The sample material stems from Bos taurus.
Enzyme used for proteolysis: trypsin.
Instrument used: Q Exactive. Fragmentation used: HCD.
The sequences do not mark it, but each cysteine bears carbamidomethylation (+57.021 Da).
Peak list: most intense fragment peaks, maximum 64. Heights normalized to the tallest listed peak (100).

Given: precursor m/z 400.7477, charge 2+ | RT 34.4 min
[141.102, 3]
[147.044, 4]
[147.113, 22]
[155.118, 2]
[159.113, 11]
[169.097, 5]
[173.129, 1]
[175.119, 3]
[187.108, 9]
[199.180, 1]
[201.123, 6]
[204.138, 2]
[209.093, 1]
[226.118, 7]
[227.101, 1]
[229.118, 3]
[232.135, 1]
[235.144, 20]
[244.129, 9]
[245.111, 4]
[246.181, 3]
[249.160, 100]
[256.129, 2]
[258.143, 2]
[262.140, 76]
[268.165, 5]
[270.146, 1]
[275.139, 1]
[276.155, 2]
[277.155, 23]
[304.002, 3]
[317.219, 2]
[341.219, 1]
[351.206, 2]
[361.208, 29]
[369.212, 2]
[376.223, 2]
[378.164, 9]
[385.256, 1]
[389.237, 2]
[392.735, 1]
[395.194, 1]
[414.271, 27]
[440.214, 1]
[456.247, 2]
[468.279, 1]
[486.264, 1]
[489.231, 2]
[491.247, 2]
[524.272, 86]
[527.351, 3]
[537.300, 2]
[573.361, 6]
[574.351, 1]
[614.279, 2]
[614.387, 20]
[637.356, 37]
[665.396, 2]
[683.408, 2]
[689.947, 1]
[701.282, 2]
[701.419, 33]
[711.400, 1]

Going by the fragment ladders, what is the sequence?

With a charge of 2+, the precursor at m/z 400.7477 amounts to 799.481 Da as a neutral molecule.

Starting from water plus a proton (19.018), the y series reads from the C-terminus:
y1 147.113: +128.095 = K
y2 246.181: +99.068 = V
y3 317.219: +71.038 = A
y4 414.271: +97.052 = P
y5 527.351: +113.080 = L/I
y6 614.387: +87.036 = S
y7 701.419: +87.032 = S
From the final y ion to the full peptide (MH+): 99.07 = V

Spectrum assigned to VSSLPAVK (calc. 799.480 Da). These steps cannot tell L from I.

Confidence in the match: high
Ions assigned:
- 701.419: y7
- 414.271: y4
- 147.113: y1
- 614.387: y6
- 159.113: a2
- 187.108: b2
- 169.097: b2-H2O
- 268.165: internal PAV
- 527.351: y5
- 246.181: y2
- 256.129: b3-H2O
- 683.408: y7-H2O
- 317.219: y3
- 537.300: b6-H2O
- 369.212: b4-H2O